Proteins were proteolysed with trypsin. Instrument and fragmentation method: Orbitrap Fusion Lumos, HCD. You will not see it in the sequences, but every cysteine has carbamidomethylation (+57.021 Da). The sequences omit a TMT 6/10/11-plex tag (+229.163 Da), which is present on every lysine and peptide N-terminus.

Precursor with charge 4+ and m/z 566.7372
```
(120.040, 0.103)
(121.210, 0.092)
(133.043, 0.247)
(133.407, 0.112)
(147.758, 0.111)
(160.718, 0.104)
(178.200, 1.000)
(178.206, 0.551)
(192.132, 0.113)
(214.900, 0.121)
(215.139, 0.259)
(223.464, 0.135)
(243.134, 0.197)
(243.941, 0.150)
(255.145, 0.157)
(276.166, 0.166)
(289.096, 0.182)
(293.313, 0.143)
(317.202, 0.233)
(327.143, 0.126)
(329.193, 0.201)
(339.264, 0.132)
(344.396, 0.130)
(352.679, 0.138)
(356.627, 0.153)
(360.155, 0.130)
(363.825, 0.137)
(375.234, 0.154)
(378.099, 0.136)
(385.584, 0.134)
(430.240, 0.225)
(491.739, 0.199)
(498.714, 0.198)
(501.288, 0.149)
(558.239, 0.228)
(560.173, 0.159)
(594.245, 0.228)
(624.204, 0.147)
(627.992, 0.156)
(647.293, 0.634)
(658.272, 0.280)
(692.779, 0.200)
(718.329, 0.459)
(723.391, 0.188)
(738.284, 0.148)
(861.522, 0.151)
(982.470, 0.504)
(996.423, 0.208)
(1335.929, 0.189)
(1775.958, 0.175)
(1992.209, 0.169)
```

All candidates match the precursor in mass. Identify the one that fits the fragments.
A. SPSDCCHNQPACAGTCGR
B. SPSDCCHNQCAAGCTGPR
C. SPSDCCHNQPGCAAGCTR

Select B (SPSDCCHNQCAAGCTGPR). How many b and y ions match? 4 for A, 9 for B and 5 for C.

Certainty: 0.99
Ions assigned:
- 329.193: y3 +GPR
- 430.240: y4 +T
- 647.293: y6 +GC
- 718.329: y7 +A
- 317.202: b1 +S
- 501.288: b3 +PS
- 594.245: b8++
- 658.272: b9++ +Q
- 738.284: b10++ +C
- 255.145: y2-NH3
- 289.096: internal-AGC
- 133.043: immonium C(cam)